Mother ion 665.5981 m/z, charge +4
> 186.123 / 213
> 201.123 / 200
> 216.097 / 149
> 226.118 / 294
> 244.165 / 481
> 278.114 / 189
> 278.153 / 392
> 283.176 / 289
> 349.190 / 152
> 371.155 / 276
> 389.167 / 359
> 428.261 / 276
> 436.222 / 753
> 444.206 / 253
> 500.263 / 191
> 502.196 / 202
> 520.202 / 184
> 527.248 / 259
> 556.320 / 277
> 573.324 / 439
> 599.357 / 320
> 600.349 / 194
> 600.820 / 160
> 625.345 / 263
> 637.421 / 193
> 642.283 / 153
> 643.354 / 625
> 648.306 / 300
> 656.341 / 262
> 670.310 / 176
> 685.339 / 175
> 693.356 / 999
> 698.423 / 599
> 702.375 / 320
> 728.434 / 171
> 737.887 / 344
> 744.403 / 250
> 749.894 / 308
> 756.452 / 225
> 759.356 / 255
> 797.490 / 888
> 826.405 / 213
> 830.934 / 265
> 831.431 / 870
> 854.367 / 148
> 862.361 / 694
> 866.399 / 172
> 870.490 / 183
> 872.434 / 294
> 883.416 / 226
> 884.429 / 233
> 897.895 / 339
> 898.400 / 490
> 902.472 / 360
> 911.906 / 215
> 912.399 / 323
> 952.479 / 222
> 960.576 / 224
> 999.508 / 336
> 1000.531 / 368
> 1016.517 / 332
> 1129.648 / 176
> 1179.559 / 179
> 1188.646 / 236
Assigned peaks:
573.324: y5
1188.646: y11
702.375: y13 2+ +SQ
737.887: y14 2+ +A
830.934: y15 2+ +W
952.479: y17 2+ +NE
428.261: b4
556.320: b5 +Q
643.354: b6 +S
870.490: b8 +IN
999.508: b9 +E
500.263: b9 2+
797.490: y7-NH3
693.356: y13-H2O 2+
625.345: b6-H2O
444.206: internal SINE
Best hit: RSALQSINEWASQTTDGKLPEVTK
Confidence in the match: 90%
Molecular formula: C114H187N33O40 | Precursor mass error: +0.7 ppm | Protein match: Serpin H1 (Serpinh1, P19324) | Observed mass: 2658.363 Da

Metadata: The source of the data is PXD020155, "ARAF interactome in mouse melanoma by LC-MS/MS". Derived from Mus musculus. Sample details: strain: NRAS-mutated mouse melanoma cells; material: cultured melanoma cells; medium: HAM F-12 with 10% fetal bovine serum; extract: anti-ARAF immunoprecipitation, on-bead tryptic digest. Digestion: trypsin. MS/MS on Q Exactive HF-X, fragmentation by HCD.